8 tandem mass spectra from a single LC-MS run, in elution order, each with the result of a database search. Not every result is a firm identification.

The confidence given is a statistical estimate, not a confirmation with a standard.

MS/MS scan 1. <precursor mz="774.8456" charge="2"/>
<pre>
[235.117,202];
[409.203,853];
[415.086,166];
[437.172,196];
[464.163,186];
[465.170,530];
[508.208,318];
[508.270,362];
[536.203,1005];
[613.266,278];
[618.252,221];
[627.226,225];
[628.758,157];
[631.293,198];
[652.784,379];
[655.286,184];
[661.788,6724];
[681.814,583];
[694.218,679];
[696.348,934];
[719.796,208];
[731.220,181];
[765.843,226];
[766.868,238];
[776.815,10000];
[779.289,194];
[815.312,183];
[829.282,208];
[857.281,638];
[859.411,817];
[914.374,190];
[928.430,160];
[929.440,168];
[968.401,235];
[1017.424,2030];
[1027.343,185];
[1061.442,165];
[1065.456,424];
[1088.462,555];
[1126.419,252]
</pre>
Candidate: no reliable match

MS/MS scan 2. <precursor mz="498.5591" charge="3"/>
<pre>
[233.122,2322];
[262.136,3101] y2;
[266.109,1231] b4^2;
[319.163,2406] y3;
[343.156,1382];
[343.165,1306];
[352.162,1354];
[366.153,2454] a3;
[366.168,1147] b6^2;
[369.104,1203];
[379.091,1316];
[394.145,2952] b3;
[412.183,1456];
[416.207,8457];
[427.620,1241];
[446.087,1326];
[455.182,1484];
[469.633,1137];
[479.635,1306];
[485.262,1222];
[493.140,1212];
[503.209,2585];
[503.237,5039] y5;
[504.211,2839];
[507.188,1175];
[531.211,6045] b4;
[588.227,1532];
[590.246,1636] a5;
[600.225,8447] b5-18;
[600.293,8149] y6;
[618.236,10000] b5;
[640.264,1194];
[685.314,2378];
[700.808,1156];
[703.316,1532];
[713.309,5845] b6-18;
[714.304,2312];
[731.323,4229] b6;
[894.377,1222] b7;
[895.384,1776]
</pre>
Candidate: C(+39.99)LHHSIYPPSGDK
Posterior probability: 70%

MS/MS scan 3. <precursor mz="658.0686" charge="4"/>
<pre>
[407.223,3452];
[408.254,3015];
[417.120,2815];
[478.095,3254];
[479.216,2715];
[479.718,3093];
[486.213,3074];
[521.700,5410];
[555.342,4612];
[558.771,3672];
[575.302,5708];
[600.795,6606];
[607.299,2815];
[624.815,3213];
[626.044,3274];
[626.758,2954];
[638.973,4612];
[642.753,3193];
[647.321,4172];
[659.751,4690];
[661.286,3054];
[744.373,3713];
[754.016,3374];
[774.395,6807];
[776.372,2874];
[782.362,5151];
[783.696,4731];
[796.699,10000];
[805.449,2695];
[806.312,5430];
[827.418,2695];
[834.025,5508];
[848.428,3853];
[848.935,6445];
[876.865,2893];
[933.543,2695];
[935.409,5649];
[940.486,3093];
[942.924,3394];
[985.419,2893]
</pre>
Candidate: not identified

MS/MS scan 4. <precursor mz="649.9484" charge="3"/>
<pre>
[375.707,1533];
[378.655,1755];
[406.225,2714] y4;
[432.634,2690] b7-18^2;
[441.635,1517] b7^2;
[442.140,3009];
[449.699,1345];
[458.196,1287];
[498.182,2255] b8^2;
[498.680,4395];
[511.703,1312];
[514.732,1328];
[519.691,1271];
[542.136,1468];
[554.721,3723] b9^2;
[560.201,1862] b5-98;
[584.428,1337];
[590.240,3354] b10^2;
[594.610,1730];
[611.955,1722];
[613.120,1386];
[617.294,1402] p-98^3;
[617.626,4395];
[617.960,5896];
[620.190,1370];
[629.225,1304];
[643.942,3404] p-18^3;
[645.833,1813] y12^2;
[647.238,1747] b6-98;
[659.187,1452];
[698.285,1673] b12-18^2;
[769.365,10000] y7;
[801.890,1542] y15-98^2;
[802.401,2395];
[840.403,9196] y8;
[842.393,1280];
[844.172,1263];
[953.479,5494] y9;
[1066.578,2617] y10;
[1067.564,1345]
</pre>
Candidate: SC(+57.02)KS(+79.97)DSHLLASFETGTK
Posterior probability: 45%
Not ruled out: S(+79.97)C(+57.02)KSDSHLLASFETGTK, 40%; SC(+57.02)KSDS(+79.97)HLLASFETGTK, 5%
The fragments leave the site open.

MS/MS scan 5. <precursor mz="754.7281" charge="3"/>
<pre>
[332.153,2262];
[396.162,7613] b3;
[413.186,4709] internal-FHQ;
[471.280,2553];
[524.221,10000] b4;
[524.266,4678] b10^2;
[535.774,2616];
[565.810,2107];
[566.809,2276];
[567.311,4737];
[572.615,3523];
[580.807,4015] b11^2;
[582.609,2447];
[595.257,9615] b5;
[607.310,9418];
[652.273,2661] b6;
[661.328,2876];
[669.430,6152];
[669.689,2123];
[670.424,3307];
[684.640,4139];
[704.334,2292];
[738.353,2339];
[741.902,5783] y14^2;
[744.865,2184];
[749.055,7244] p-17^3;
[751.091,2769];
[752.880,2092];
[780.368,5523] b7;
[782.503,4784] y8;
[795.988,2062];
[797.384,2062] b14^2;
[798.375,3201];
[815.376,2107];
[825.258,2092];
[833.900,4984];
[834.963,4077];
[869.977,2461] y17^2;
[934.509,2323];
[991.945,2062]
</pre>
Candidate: (-18.01)-EFHQAGKPIGLC(+57.02)C(+57.02)IAPVLAAK
Posterior probability: 40%

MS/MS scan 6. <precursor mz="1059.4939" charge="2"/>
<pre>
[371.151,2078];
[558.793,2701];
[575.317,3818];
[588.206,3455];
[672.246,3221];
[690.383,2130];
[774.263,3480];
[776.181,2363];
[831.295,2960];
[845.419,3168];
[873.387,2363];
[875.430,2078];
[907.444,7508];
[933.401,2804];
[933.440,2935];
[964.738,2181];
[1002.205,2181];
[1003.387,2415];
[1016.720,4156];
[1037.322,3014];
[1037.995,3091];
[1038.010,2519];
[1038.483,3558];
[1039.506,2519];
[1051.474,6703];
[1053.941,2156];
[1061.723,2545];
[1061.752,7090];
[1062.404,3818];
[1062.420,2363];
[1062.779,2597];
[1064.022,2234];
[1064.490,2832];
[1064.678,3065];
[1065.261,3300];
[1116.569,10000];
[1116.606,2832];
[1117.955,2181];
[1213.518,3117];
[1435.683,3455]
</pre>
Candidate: unknown

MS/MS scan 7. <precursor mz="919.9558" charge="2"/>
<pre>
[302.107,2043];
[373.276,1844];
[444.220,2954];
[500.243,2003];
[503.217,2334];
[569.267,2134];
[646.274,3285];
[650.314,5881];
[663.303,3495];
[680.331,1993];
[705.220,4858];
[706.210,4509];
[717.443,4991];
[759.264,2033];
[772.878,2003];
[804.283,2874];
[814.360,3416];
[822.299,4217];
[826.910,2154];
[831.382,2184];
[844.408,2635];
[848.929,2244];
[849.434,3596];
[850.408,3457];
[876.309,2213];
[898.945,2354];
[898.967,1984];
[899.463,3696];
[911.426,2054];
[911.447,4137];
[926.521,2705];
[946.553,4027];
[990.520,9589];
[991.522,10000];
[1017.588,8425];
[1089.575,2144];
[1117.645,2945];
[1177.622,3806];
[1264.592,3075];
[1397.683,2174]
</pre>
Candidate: unidentified

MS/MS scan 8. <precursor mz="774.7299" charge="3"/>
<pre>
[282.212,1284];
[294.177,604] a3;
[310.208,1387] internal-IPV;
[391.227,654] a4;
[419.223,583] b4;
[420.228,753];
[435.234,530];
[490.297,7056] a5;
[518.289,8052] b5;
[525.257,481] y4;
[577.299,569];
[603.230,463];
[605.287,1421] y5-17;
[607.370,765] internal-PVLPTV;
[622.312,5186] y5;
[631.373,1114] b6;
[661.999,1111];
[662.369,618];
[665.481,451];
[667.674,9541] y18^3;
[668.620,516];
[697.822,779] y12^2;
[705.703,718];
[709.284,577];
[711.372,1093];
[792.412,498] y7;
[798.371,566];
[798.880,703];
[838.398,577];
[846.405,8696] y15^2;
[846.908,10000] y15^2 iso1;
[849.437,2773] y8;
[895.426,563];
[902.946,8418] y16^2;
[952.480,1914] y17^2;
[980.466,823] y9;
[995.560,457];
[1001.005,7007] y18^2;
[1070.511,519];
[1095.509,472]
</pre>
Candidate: (-18.01)-EPIPVLPTVHYNMGGIPTNYK
Posterior probability: 40%

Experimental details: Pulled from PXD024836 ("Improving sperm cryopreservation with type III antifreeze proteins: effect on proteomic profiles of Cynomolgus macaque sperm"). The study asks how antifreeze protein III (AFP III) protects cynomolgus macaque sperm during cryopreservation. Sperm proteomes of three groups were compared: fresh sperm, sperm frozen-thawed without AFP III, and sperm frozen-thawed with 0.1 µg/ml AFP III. Sample conditions: organism: Macaca fascicularis; material: sperm. The protease here was trypsin. MS used: timsTOF Pro.